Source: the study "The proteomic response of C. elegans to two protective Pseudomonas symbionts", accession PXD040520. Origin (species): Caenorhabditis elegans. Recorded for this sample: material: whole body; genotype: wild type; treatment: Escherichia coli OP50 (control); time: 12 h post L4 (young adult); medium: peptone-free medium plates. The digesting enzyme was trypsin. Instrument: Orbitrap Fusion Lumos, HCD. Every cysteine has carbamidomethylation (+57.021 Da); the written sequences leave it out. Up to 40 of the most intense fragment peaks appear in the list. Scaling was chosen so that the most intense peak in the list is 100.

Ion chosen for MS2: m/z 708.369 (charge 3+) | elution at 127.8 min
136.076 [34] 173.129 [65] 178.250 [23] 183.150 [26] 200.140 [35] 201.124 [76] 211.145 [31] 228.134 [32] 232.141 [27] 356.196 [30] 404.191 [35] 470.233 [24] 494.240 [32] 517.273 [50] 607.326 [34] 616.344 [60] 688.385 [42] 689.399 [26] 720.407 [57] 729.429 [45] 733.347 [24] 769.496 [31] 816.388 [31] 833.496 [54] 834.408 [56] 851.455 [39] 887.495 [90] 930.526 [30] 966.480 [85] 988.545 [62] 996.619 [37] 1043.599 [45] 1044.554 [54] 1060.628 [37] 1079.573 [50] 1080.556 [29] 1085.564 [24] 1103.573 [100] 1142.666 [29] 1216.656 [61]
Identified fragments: 966.480 [y8+]; 834.408 [b7+]; 1044.554 [b9+]; 1079.573 [y9+]; 688.385 [y6+]; 851.455 [y7+]; 136.076 [immonium Y]; 816.388 [b7-H2O+]; 733.347 [b6+]
Proposed sequence: KEFAQETPLLDYALEVEK
Probability: 0.90
Modifications: none
Formula: C97H151N21O32
Theoretical neutral mass: 2122.0834 Da
Protein match: ATP-citrate synthase (acly-2, P90731)
Stretches of unproven order: K1-E6, P8-L9, A13-K18
Further peaks fit a co-eluting peptide: NLQNLLILTAM[+15.9949]R (2+, m/z 708.41): 228.134 [b2+]; 356.196 [b3+]; 494.240 [y4+]; 607.326 [y5+]; 720.407 [y6+]; 833.496 [y7+]; 1060.628 [y9+]